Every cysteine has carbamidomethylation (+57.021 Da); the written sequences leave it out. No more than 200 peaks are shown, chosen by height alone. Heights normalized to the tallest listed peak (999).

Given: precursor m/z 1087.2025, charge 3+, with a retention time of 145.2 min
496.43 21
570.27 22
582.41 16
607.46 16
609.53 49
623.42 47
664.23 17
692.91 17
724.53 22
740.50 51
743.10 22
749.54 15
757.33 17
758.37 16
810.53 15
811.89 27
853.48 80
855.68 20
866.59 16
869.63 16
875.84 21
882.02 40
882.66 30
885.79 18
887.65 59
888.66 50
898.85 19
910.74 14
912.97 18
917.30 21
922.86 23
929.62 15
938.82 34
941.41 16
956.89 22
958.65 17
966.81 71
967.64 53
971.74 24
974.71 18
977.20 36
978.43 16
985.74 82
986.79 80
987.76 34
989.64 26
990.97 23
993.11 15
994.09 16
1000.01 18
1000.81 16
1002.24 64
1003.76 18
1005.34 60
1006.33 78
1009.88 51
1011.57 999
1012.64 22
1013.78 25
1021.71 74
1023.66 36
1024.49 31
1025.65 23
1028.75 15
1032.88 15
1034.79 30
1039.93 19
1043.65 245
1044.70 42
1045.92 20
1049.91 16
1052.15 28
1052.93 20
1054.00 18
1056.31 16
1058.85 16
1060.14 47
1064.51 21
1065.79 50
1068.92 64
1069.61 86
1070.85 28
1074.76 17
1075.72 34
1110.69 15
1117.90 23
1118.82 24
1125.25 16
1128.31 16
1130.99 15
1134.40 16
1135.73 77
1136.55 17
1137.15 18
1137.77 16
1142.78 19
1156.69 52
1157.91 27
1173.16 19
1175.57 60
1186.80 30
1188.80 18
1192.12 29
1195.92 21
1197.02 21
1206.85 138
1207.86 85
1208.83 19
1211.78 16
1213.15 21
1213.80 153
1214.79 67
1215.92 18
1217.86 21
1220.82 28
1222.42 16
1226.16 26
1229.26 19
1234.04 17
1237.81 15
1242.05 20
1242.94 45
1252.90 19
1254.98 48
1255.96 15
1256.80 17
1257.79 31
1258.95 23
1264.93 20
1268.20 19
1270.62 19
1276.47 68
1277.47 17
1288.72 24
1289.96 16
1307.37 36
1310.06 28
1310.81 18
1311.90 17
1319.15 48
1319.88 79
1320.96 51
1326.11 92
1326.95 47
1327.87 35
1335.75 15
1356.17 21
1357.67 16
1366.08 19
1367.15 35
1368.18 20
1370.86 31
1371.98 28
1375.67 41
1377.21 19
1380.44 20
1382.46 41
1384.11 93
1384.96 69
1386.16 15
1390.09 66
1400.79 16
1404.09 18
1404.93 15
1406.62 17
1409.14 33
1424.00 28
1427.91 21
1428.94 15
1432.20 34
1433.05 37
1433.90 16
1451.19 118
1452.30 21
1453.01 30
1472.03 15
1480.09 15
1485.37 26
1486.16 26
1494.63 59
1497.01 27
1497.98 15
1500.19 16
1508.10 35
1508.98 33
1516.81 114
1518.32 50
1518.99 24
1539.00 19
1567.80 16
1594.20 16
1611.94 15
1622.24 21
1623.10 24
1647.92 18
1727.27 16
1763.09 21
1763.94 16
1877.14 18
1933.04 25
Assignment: SHGDLIKDFEDIN(deam)YDLGIGLGVYDIHSPR
How sure: medium
Explained peaks:
ion	m/z
y4	496.43
y5	609.53
b6	623.42
y6	724.53
y7	887.65
a9	985.74
y18++	1002.24
b9	1013.78
y9	1043.65
y9 M+1	1044.70
y10	1156.69
y11	1213.80
y11 M+1	1214.79
b11	1257.79
b11 M+1	1258.95
b24++	1326.11
b12	1370.86
b12 M+1	1371.98
y13	1384.11
y13 M+1	1384.96
b26++	1451.19
y14	1497.01
y14 M+1	1497.98

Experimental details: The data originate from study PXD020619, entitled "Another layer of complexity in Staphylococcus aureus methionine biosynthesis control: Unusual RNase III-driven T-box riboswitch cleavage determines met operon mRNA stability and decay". The origin of the sample is Staphylococcus aureus subsp. aureus str. Newman. The sample: strain: Newman; material: cells; medium: chemically defined medium without methionine; treatment: methionine addition after methionine deprivation; dose: 10 mM methionine; time: 60 min after methionine addition; method: Orbitrap Elite, label-free. Enzyme: trypsin. Precursor fragmentation: CID. Fragment masses are of low resolution, good to about 0.5 m/z.